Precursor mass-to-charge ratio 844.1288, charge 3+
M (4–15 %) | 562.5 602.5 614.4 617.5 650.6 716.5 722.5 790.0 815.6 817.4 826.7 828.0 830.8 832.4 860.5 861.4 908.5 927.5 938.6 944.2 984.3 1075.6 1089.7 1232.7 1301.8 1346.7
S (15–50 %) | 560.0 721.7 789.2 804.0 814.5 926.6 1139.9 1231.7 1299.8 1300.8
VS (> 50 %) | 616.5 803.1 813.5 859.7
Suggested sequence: [TMT6plex]-EAFFHQELPLYIPPPIFSR
Estimated confidence: high
Theoretical neutral mass: 2529.3623 Da
Error: +0.9 ppm
Intensity explained: 71%
Cleavages seen: 6 of 18
Protein's organism: Homo sapiens
Peak identities:
* 716.5 = y6
* 813.5 = y7 +P
* 926.6 = y8 +I
* 1089.7 = y9 +Y
* 1299.8 = y11 +PL
* 650.6 = y11 2+
* 560.0 = b7 2+
* 1231.7 = b8 +L
* 616.5 = b8 2+
* 721.7 = b10 2+ +PL
* 803.1 = b11 2+ +Y
* 859.7 = b12 2+ +I
* 826.7 = y14-H2O 2+
* 908.5 = b13 2+ or y8-H2O
* 814.5 = y7 M+1
* 927.5 = y8 M+1
* 1232.7 = b8 M+1
* 1300.8 = y11 M+1

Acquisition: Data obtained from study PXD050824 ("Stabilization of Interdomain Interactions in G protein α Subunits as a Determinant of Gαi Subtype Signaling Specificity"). The sample derives from Homo sapiens. Digestion: trypsin. Data were collected with CID fragmentation on Orbitrap Fusion. Fragments were measured at unit resolution, so match them within 0.5 m/z.